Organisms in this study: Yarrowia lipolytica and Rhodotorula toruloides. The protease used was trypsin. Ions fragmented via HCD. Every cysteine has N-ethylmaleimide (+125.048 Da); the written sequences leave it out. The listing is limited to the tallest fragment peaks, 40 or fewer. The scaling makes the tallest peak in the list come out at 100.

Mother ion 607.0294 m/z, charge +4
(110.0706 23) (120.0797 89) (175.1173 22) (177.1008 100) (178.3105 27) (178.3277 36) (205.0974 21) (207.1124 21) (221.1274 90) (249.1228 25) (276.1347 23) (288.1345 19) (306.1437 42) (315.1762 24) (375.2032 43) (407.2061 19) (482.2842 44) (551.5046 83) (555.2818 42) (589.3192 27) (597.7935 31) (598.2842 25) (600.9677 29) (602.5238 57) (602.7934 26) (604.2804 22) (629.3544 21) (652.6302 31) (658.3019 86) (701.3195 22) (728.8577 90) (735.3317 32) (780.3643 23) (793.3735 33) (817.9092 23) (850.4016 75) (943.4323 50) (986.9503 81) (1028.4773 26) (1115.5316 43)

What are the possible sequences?
GFTFSGENESM[Oxidation]LHNSAAFGHLR 99%

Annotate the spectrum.
ion	m/z
imm(H)	110.0706
imm(F)	120.0797
y1	175.1173
a2	177.1008
b2	205.0974
internal FT-CO	221.1274
internal FT	249.1228
internal AFG	276.1347
b3-H2O	288.1345
b3	306.1437
y5++	315.1762
y4	482.2842
y10++	555.2818
precursor-H2O++++	602.5238
y5	629.3544
y18+++	658.3019
y13++	728.8577
y14++	793.3735
y15++	850.4016
y17++	943.4323
y18++	986.9503

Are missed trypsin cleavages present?
There are none.

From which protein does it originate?
RHTO0S05e04038g1_1 (RHTO0S_05e04038g, A0A061ASA4, Rhodotorula toruloides), residues 784 to 805; the same sequence is also encoded elsewhere (other genes: 1).

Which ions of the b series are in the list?
b2 and b3.